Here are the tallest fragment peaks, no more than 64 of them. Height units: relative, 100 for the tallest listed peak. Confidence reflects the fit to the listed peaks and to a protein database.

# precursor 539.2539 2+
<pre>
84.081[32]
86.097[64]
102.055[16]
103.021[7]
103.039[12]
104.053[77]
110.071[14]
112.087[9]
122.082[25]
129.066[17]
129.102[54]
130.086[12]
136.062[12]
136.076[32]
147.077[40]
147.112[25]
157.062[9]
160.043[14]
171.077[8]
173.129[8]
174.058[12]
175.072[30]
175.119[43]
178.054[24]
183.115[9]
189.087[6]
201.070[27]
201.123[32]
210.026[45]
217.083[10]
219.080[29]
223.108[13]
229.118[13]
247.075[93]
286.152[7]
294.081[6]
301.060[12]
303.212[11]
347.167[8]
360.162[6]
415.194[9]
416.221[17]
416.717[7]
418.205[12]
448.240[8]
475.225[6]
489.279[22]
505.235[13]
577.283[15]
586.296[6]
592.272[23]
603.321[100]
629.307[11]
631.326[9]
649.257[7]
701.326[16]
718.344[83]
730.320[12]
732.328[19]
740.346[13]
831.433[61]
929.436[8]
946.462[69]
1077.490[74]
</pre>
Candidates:
1. MDLDNGERK (99%)
Bond coverage: 7 of 8
From protein: Fatty acid synthase subunit alpha (FAS2, P19097)
Location: 352-360
Protein's organism: Saccharomyces cerevisiae
Measured neutral mass: 1076.493 Da
Interpreted peaks:
<pre>
84.081[32] imm K-NH3
86.097[64] imm L/I
102.055[16] imm E
103.021[7] ?
103.039[12] ?
104.053[77] imm M
110.071[14] ?
112.087[9] imm R-NH3
122.082[25] ?
129.066[17] ?
129.102[54] y(1)-H2O
130.086[12] y(1)-NH3
136.062[12] ?
136.076[32] ?
147.077[40] ?
147.112[25] y(1)
157.062[9] ?
160.043[14] ?
171.077[8] ?
173.129[8] ?
174.058[12] ?
175.072[30] ?
175.119[43] ?
178.054[24] ?
183.115[9] ?
189.087[6] ?
201.070[27] ?
201.123[32] internal DL-CO
210.026[45] ?
217.083[10] ?
219.080[29] a(2)
223.108[13] ?
229.118[13] internal DL
247.075[93] b(2)
286.152[7] internal ER
294.081[6] ?
301.060[12] ?
303.212[11] y(2)
347.167[8] ?
360.162[6] b(3)
415.194[9] ?
416.221[17] y(7)++
416.717[7] ?
418.205[12] ?
448.240[8] ?
475.225[6] ?
489.279[22] y(4)
505.235[13] ?
577.283[15] ?
586.296[6] y(5)-NH3
592.272[23] ?
603.321[100] y(5)
629.307[11] ?
631.326[9] ?
649.257[7] ?
701.326[16] y(6)-NH3
718.344[83] y(6)
730.320[12] ?
732.328[19] ?
740.346[13] ?
831.433[61] y(7)
929.436[8] y(8)-NH3
946.462[69] y(8)
1077.490[74] ?
</pre>

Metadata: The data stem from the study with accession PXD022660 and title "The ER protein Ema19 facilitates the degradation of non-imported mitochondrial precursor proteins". The study covers Chlamydomonas reinhardtii and Saccharomyces cerevisiae. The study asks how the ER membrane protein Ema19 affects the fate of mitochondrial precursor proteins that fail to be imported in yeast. Recorded for this sample: material: cell lysate; medium: full medium with 2% glucose; extract: GFP-Trap co-immunoprecipitation, on-bead tryptic digest. Digestion was done with trypsin. Data were collected on Q Exactive HF. Charge deconvolution was applied to those fragments whose charge was readable.